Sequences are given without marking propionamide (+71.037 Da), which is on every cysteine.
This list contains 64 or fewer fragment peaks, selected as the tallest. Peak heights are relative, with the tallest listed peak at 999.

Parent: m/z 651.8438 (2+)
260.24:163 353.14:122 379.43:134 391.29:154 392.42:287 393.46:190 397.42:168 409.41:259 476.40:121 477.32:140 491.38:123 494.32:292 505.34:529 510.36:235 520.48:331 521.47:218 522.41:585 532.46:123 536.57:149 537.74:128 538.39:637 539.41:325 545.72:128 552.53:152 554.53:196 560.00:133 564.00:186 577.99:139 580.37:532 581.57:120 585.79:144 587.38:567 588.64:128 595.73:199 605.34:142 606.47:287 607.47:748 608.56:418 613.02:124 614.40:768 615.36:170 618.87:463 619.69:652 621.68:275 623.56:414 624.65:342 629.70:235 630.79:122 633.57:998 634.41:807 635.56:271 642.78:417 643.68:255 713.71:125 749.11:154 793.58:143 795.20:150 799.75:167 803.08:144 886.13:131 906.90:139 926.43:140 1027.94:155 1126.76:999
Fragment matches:
397.42 b4
510.36 b5
642.78 precursor-H2O^2
793.58 b8-H2O or y8
926.43 b9
1126.76 b11
Putative peptide: LIAVIGDEDTVTG
Confidence in the match: 70%
Could also be: none

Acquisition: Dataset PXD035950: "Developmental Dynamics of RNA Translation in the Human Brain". Species sampled: Homo sapiens. Sample details: material: neurons. Proteins were subjected to digestion with trypsin. The peptide ions were fragmented by CID; the mass spectrometer was LTQ Orbitrap Velos. Expect fragment mass errors of up to 0.5 m/z.